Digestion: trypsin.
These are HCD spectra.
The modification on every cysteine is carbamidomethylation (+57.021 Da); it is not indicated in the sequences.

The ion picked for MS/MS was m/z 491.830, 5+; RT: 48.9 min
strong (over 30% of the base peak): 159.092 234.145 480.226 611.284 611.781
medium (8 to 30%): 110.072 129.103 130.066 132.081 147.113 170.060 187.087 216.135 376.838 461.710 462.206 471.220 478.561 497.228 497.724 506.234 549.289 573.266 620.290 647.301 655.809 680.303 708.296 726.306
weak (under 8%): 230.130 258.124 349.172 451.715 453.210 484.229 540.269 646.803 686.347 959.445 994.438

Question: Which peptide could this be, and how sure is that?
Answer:
1. QFHFHWGAIDAWGSEHTVDSK | firm

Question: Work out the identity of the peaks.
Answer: y1 = 147.113, y2 = 234.145, y3 = 349.172, y5 = 549.289, y6 = 686.347, y8++ = 451.715, y9 = 959.445, y9++ = 480.226, y10++ = 573.266, b8++ = 506.234, b10++ = 620.290, b11++ = 655.809, y1-H2O = 129.103, y2-H2O = 216.135, y9-H2O++ = 471.220, b2-H2O = 258.124, b7-H2O++ = 461.710, b7-NH3++ = 462.206, b8-NH3 = 994.438, b8-H2O++ = 497.228, b8-NH3++ = 497.724, b10-H2O++ = 611.284, b10-NH3++ = 611.781, b11-H2O++ = 646.803, b11-NH3++ = 647.301, HTVD internal = 453.210, Imm-H = 110.072, Imm-W = 159.092

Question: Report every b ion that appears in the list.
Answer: b8, b10 and b11.

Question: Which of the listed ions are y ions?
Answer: y1, y2, y3, y5, y6, y8, y9 and y10.